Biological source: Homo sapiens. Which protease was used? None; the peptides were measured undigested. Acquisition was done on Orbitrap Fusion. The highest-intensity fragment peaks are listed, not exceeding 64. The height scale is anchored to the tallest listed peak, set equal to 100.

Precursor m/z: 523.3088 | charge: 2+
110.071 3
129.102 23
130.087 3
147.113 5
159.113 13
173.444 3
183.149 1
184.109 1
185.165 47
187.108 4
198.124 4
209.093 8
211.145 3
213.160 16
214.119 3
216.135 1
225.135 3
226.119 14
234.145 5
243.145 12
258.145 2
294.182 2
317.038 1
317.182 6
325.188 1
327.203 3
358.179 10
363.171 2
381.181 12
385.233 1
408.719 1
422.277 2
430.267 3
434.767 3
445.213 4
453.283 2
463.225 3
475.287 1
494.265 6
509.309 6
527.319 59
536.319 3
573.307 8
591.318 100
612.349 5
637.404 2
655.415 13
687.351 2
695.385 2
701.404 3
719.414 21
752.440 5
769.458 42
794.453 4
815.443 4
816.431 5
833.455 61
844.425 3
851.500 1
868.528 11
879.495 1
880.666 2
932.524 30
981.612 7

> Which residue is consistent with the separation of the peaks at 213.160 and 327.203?
The observed gap, 114.043, agrees with the residue mass of asparagine (N), 114.043.

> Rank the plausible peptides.
IVNKPLM(ox)SK
How sure: high
Alternative assignments: nothing close

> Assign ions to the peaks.
147.113 -> y1+ | 234.145 -> y2+ | 381.181 -> y3+ | 494.265 -> y4+ | 591.318 -> y5+ | 719.414 -> y6+ | 833.455 -> y7+ | 932.524 -> y8+ | 213.160 -> b2+ | 327.203 -> b3+ | 129.102 -> y1-H2O+ | 130.087 -> y1-NH3+ | 216.135 -> y2-H2O+ | 317.182 -> y3-CH4SO+ | 363.171 -> y3-H2O+ | 430.267 -> y4-CH4SO+ | 527.319 -> y5-CH4SO+ | 573.307 -> y5-H2O+ | 655.415 -> y6-CH4SO+ | 701.404 -> y6-H2O+ | 769.458 -> y7-CH4SO+ | 815.443 -> y7-H2O+ | 816.431 -> y7-NH3+ | 408.719 -> y7-NH3++ | 868.528 -> y8-CH4SO+ | 794.453 -> b7-H2O+ | 185.165 -> a2+ | 183.149 -> int PL-CO | 211.145 -> int PL | 214.119 -> int VN | 243.145 -> int NK | 358.179 -> int PLM(ox) | 445.213 -> int PLM(ox)S | 453.283 -> int NKPL